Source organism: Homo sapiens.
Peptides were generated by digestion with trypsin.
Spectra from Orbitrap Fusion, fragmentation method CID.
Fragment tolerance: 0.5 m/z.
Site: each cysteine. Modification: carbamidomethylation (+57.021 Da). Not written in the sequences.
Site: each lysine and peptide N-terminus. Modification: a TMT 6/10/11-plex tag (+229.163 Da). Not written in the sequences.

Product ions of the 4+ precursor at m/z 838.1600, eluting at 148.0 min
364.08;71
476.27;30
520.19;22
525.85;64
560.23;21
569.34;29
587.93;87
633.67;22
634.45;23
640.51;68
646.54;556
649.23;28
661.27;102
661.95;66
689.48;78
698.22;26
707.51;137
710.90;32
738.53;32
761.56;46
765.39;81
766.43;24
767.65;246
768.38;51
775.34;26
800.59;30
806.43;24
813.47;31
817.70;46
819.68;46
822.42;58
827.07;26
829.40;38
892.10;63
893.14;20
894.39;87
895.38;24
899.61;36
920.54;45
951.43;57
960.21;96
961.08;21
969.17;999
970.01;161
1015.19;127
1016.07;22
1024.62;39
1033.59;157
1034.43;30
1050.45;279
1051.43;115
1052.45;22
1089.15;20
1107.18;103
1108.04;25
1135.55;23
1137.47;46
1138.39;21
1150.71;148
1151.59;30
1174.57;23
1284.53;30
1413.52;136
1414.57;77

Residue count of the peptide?
Number of residues: 25.

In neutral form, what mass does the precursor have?
Using (m/z − 1.00728) × 4, the mass is 3348.611 Da.

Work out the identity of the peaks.
y7 at 1174.57, y7^2+ at 587.93, y8^2+ +F at 661.27, y12^2+ at 892.10, y13^2+ +G at 920.54, y14^2+ +P at 969.17, y14^3+ at 646.54, y15^2+ +E at 1033.59, y16^2+ +M[+15.9949] at 1107.18, y17^2+ +S at 1150.71, y17^3+ at 767.65, b5 at 765.39, b6 +E at 894.39, b7 +G at 951.43, b8 +V at 1050.45, b9 +S at 1137.47, b10 +M[+15.9949] at 1284.53, b11 +E at 1413.52, b11^2+ at 707.51, b17^2+ at 1015.19, y14-H2O^2+ at 960.21, b5 13C at 766.43, b6 13C at 895.38, b8 13C at 1051.43, b9 13C at 1138.39, b11 13C at 1414.57

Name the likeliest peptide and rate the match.
DFSSVEGVSM[+15.9949]EPGTFNVFPCYQLHK, 99%